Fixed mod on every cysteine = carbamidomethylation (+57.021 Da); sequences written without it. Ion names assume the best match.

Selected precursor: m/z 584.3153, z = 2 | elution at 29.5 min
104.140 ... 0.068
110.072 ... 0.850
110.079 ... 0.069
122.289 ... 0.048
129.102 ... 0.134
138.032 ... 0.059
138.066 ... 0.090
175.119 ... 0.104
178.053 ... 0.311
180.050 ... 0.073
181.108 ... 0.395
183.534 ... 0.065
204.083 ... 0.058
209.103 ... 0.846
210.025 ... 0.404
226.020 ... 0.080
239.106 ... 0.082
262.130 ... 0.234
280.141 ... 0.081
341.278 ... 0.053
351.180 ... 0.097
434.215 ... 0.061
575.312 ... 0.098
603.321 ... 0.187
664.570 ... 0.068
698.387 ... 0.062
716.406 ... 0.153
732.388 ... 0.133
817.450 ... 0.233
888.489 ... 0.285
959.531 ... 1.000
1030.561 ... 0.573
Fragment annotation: 110.072 immonium H | 175.119 y1 | 181.108 a2 | 209.103 b2 | 262.130 b3-H2O | 280.141 b3 | 351.180 b4 | 434.215 b5-H2O | 575.312 precursor-H2O++ | 603.321 y6 | 698.387 y7-H2O | 716.406 y7 | 817.450 y8 | 888.489 y9 | 959.531 y10 | 1030.561 y11
Hits:
1) HAAATLGSGNLR: 99%
Molecular formula: C48H82N18O16
Precursor mass error: +0.4 ppm
Explained intensity: 75%
Bonds covered: 7 of 11
Observed mass: 1166.616 Da
Residues the ladder does not order: G7-L11

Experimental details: The proteins underwent trypsin digestion. Instrument: Q Exactive, HCD.